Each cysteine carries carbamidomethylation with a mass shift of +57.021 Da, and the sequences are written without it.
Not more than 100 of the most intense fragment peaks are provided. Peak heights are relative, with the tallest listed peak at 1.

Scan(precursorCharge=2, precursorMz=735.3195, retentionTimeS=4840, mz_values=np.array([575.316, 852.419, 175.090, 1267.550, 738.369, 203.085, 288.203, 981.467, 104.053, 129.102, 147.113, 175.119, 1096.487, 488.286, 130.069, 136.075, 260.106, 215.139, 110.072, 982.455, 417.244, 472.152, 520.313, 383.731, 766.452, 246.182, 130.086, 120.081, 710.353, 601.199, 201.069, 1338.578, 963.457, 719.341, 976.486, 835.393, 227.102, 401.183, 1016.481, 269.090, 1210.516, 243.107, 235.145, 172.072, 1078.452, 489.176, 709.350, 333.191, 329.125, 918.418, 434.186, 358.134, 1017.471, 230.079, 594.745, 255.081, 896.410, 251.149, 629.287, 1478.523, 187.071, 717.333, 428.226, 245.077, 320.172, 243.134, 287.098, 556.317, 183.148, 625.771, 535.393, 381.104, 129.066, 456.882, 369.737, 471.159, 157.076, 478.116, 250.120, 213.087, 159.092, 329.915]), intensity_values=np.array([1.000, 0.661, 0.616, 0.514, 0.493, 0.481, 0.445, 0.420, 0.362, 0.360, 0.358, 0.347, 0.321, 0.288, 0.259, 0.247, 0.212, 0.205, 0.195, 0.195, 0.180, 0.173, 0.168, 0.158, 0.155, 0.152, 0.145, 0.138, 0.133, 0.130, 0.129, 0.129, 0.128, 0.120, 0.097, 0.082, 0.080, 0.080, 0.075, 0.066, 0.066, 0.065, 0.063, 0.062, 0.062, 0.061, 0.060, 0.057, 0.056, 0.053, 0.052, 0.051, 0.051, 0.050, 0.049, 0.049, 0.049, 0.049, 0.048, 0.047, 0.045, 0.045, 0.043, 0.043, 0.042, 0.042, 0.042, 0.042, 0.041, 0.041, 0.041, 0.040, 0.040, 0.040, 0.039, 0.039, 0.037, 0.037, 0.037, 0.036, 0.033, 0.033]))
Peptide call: MAGNDENYSAELR
Match confidence: 0.99
Calculated mass: 1468.6253 Da | Mass error: -0.6 ppm | Bonds covered: 12 of 12 | Neutral mass: 1468.624 Da
Annotation:
175.119: y1
288.203: y2
417.244: y3
488.286: y4
575.316: y5
738.369: y6
852.419: y7
981.467: y8
1096.487: y9
1210.516: y10
1267.550: y11
1338.578: y12
203.085: b2
260.106: b3
489.176: b5
835.393: y7-NH3
963.457: y8-H2O
625.771: y11-NH3++
471.159: b5-H2O
472.152: b5-NH3
601.199: b6-NH3
175.090: a2
129.066: internal-AG
172.072: internal-GN
215.139: internal-EL-CO
230.079: internal-ND
243.107: internal-AGN
243.134: internal-EL
245.077: internal-DE
287.098: internal-GND
358.134: internal-AGND
104.053: M immonium
136.075: Y immonium

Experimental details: The sample under study is from Homo sapiens. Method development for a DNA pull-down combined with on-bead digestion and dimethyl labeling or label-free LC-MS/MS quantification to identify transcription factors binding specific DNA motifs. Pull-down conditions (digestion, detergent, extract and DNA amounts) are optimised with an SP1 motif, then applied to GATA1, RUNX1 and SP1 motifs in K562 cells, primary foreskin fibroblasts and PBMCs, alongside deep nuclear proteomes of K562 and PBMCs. Sample details: material: peripheral blood mononuclear cell nuclear extract; treatment: none (nuclear proteome); extract: nuclear extract, FASP digest; method: label-free, SAX fractionation; fraction: SAX pH 8. The method of fragmentation was HCD.